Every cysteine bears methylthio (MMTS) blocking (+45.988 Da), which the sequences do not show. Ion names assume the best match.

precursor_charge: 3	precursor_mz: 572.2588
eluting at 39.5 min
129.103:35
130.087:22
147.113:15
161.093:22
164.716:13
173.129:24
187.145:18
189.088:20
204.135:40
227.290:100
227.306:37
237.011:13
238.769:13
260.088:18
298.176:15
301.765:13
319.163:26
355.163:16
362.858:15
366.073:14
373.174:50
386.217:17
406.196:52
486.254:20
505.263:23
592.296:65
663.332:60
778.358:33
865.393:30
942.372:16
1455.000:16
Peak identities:
mz,ion
147.113,y1 +K
204.135,y2 +G
319.163,y3 +D
406.196,y4 +S
505.263,y5 +V
592.296,y6 +S
663.332,y7 +A
778.358,y8 +D
865.393,y9 +S
189.088,b2 +ST
129.103,y1-18
130.087,y1-17
373.174,b4-18
486.254,b5-18
161.093,a2
260.088,internal SDG
Match: STTTISDGSSDASVSDGK
How sure: 99%
Competing matches: n/a
Precursor mass error: +0.3 ppm; Bond coverage: 10 of 17; Observed mass: 1713.755 Da; Cleavage: one end was not made by the enzyme

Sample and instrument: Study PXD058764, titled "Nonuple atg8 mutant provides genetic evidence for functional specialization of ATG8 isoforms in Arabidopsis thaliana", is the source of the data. This sample is of Arabidopsis thaliana origin. Experimental condition: strain: Col-0; material: seedlings, 7-day-old; extract: streptavidin pull-down of biotinylated proteins, on-bead trypsin digest. The protein sample was treated with trypsin for digestion. Fragment spectra were generated by HCD and measured on Orbitrap Exploris 480.